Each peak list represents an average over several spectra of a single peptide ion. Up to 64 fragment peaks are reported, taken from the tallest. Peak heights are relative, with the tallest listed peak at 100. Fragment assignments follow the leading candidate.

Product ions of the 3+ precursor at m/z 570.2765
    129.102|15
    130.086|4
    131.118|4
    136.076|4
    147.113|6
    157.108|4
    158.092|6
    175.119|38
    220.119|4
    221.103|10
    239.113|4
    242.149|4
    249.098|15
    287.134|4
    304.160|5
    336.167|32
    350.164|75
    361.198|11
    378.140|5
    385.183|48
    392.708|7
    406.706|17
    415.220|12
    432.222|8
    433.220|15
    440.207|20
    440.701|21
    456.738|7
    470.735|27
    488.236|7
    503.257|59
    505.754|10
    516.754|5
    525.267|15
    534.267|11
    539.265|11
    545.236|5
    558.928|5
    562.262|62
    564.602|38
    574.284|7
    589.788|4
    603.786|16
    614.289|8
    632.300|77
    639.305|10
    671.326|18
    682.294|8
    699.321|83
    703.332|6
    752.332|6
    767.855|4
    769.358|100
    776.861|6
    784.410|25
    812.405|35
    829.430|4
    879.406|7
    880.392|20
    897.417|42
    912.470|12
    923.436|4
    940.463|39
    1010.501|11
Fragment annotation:
175.12  y1 +R
304.16  y2 +E
432.22  y3 +Q
503.26  y4 +A
632.30  y5 +E
769.36  y6 +H
385.18  y6(2+)
897.42  y7 +Q
1010.50  y8 +L
505.75  y8(2+)
574.28  y9(2+) +H
776.86  y12(2+) +FEE
433.22  b3 +RFE
562.26  b4 +E
699.32  b5 +H
350.16  b5(2+)
812.41  b6 +L
406.71  b6(2+)
940.46  b7 +Q
470.74  b7(2+)
539.27  b8(2+) +H
603.79  b9(2+) +E
639.31  b10(2+) +A
703.33  b11(2+) +Q
767.86  b12(2+) +E
157.11  y1-H2O
158.09  y1-NH3
287.13  y2-NH3
614.29  y5-H2O
752.33  y6-NH3
879.41  y7-H2O
880.39  y7-NH3
440.21  y7-H2O(2+)
440.70  y7-NH3(2+)
545.24  b4-NH3
682.29  b5-NH3
923.44  b7-NH3
534.27  a4
671.33  a5
784.41  a6
912.47  a7
564.60  precursor-NH3(3+)
242.15  int LQ
Candidates, best first:
1. RFEEHLQHEAQER (confident, 99%)
Modifications: none
Backbone bonds with an ion: 11 of 12
From protein: Universal stress protein UP12 (uspG, P39177)
Residues: 57-69
Taxon: Escherichia coli
Residues whose order the peaks leave open: F2-E3

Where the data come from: Source species: Escherichia coli. Fragmentation mode: HCD.